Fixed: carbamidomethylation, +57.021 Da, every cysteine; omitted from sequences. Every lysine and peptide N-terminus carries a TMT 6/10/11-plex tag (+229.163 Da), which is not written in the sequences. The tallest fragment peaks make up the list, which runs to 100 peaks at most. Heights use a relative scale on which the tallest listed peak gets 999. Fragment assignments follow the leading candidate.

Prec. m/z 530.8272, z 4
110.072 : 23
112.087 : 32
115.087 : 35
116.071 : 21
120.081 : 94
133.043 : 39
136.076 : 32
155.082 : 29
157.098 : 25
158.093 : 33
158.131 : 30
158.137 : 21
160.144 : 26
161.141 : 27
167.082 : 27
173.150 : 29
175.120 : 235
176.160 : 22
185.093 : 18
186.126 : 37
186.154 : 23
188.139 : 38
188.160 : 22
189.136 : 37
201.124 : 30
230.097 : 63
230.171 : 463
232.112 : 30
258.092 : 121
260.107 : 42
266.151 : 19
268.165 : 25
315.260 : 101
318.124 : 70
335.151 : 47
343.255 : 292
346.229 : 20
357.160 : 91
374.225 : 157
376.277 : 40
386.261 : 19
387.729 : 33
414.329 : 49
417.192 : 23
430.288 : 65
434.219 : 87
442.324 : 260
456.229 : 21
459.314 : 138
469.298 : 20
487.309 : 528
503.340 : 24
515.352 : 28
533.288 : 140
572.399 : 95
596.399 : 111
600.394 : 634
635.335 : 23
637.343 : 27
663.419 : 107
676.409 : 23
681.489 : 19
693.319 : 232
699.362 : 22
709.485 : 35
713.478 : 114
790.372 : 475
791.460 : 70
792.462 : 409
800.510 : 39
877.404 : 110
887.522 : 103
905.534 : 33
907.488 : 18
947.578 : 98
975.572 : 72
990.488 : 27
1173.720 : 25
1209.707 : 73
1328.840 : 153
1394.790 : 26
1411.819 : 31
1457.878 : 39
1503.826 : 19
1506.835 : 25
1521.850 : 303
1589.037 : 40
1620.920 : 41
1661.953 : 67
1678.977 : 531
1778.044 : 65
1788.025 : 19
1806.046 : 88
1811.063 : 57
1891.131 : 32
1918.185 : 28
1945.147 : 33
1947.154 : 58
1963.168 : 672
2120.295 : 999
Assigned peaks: 175.120 y1 +R | 663.419 y3 +MK | 792.462 y4 +E | 907.488 y5 +D | 1411.819 y7 +FK | 791.460 y9++ +GL | 1678.977 y10 +P | 1778.044 y11 +V | 343.255 b1 +L | 442.324 b2 +V | 596.399 b4 +PG | 709.485 b5 +L | 1328.840 b8 +FKD | 1457.878 b9 +E | 158.093 y1-NH3 | 515.352 y2-NH3 | 387.729 y4-H2O++ | 1394.790 y7-NH3 | 1661.953 y10-NH3 | 315.260 a1 | 414.329 a2 | 681.489 a5 | 2120.295 precursor | 268.165 internal-PGL | 887.522 internal-PGLFKD | 112.087 immonium R-NH3 | 120.081 immonium F | 230.171 whole tag
Candidate sequences:
  LVPGLFKDEMKR (99%)
Calculated monoisotopic mass: 2119.2796 Da; Bond coverage: 9 of 11; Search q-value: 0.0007; Protein's organism: Homo sapiens; Measured neutral mass: 2119.280 Da; Residues the ladder does not order: F6-K7, M10-K11

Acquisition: Material from Homo sapiens was analysed. Sample conditions: strain: iPSC line with NKX2-1 GFP and SFTPC tdTomato reporters; material: iPSC-derived alveolar epithelial type 2 cells; genotype: doxycycline-inducible KRAS G12D in AAVS1; extract: whole proteome; tmt mix: doxycycline vs vehicle. Proteins were digested with trypsin. The peptides were measured on Q Exactive HF-X. Multiply charged fragments may be listed at their singly charged m/z, since the data were charge-deconvoluted.